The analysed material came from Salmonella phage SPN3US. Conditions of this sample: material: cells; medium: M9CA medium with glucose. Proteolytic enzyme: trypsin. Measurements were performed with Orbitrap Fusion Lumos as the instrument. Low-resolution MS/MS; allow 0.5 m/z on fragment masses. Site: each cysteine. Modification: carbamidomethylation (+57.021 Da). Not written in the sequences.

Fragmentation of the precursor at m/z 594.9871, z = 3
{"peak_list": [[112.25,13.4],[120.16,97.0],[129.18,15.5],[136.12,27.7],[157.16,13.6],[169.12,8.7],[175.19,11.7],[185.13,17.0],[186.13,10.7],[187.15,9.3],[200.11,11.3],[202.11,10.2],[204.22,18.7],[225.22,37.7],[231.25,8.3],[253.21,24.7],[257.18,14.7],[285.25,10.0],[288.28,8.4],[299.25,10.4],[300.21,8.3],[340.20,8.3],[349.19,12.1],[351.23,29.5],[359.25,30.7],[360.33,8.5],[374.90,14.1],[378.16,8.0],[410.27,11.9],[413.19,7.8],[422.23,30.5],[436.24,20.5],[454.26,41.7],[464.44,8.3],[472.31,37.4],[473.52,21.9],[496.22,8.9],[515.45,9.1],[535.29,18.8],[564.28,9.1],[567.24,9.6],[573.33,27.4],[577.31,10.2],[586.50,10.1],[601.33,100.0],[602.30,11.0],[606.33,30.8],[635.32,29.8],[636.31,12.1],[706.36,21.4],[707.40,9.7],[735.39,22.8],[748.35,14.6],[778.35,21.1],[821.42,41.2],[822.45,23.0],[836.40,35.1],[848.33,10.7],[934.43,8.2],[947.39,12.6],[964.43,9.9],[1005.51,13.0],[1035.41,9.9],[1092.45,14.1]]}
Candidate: [+26.0157]-LLSNFFAQTEALAFGK (confidence 0.90)
Modifications: an acetaldehyde adduct on the N-terminus; Mass error: +2.4 ppm; Matched intensity: 48%; Bond coverage: 13 of 15; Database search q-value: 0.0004; Order not fixed by the main ion series: L1-L2, G15-K16
Assignments: 601.33 b5, 120.16 Imm-F, 454.26 b4, 225.22 a2, 836.40 y8, 606.33 y6, 422.23 y4, 351.23 y3, 573.33 a5, 253.21 b2, 735.39 y7, 436.24 b4-H2O, 535.29 y5, 204.22 y2, 748.35 b6, 602.30 b5 M+1, 964.43 y9, 1035.41 y10, 340.20 b3